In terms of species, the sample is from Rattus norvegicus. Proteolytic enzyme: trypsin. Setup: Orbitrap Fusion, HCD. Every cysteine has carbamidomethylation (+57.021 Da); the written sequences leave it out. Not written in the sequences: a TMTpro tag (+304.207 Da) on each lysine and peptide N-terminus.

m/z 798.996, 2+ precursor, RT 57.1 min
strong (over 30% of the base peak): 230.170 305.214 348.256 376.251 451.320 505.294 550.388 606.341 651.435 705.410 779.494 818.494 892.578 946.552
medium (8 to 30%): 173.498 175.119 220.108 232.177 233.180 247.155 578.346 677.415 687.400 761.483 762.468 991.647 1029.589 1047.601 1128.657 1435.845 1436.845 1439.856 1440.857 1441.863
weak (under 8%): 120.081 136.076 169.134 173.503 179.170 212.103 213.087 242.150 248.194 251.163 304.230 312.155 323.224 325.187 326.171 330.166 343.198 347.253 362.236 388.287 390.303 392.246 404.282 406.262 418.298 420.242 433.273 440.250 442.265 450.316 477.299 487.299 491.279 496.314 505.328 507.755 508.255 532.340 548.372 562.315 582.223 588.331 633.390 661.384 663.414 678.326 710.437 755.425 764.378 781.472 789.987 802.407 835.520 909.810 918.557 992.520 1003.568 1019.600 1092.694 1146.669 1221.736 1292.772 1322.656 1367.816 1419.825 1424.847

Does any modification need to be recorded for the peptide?
No reportable modification.

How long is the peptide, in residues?
It has 9 residues.

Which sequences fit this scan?
AETVIQTVK (0.99)

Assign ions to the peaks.
m/z 242.150: internal IQ
m/z 305.214: whole tag
m/z 312.155: internal ETV-H2O
m/z 325.187: internal IQT-H2O
m/z 330.166: internal ETV
m/z 343.198: internal IQT
m/z 348.256: a1
m/z 376.251: b1
m/z 442.265: internal TVIQ
m/z 451.320: y1
m/z 477.299: a2
m/z 505.294: b2
m/z 550.388: y2
m/z 578.346: a3
m/z 588.331: b3-H2O
m/z 606.341: b3
m/z 651.435: y3
m/z 677.415: a4
m/z 687.400: b4-H2O
m/z 705.410: b4
m/z 761.483: y4-H2O
m/z 762.468: y4-NH3
m/z 779.494: y4
m/z 789.987: precursor-H2O²⁺
m/z 818.494: b5
m/z 892.578: y5
m/z 918.557: a6
m/z 946.552: b6
m/z 991.647: y6
m/z 1019.600: a7
m/z 1029.589: b7-H2O
m/z 1047.601: b7
m/z 1092.694: y7
m/z 1128.657: b8-H2O
m/z 1146.669: b8
m/z 1221.736: y8

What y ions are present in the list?
y1, y2, y3, y4, y5, y6, y7 and y8.

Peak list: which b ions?
b1, b2, b3, b4, b5, b6, b7 and b8.